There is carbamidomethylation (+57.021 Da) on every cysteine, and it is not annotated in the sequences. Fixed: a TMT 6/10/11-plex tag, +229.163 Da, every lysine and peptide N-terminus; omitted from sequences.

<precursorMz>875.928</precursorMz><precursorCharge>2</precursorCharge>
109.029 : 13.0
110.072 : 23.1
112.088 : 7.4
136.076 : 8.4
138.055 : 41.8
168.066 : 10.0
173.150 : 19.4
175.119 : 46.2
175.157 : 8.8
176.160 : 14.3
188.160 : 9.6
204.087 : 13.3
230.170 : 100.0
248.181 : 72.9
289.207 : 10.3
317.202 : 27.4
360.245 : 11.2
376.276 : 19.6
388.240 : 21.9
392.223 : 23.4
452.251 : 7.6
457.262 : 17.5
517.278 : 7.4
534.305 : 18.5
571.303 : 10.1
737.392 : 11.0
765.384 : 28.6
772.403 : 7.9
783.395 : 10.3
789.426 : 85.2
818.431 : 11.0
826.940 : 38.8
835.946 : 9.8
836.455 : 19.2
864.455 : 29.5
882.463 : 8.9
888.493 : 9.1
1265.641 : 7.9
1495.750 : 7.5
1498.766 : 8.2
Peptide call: SAS[Phospho]NGHVPGTPVYR
Confidence: near certain, 99%
Calculated mass: 1749.8402 Da | Explained intensity: 61% | Bond coverage: 6 of 13 | Source protein: IQ domain-containing protein E (IQCE, Q6IPM2) | Organism: Homo sapiens
Peaks accounted for:
m/z 110.072: imm H
m/z 112.088: imm R-NH3
m/z 136.076: imm Y
m/z 175.119: y1+
m/z 230.170: cleaved tag
m/z 289.207: a1+
m/z 317.202: b1+
m/z 360.245: a2+
m/z 388.240: b2+
m/z 452.251: PGTPV internal
m/z 457.262: b3-H3PO4+
m/z 517.278: y4-NH3+
m/z 534.305: y4+
m/z 571.303: b4-H3PO4+
m/z 765.384: b6-H3PO4+
m/z 772.403: y7-NH3+
m/z 789.426: y7+
m/z 826.940: parent-H3PO4++
m/z 864.455: b7-H3PO4+
m/z 888.493: y8+
m/z 1265.641: y12-H3PO4+

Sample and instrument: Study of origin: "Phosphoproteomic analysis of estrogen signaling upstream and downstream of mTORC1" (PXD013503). Sample source (organism): Homo sapiens. Instrument: Q Exactive.